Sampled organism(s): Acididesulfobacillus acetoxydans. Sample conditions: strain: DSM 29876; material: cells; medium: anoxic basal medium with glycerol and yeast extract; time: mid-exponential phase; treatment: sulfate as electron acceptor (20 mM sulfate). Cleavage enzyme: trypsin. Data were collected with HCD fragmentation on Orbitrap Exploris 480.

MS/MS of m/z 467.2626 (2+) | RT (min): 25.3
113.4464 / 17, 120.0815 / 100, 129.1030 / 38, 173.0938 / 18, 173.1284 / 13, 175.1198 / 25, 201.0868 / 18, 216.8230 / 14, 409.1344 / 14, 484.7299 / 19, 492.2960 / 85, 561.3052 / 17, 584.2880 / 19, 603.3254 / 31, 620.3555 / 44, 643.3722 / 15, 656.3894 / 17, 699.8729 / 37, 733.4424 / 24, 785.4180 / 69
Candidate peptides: {"EALQGFLR": "firm"}
Modifications: none | Calculated monoisotopic mass: 932.5080 Da | Explained intensity: 54% | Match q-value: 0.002 | From protein: Pyridoxamine 5'-phosphate oxidase (DEACI_1155, A0A8S0WWX2) | Position in protein: 110-117 | Taxon: Acididesulfobacillus acetoxydans | Observed mass: 932.511 Da | Order taken from the database: E1-A2, G5-L7
Explained peaks: 120.0815 is Imm-F; 173.0938 is a2; 175.1198 is y1; 201.0868 is b2; 492.2960 is y4; 603.3254 is y5-NH3; 620.3555 is y5; 733.4424 is y6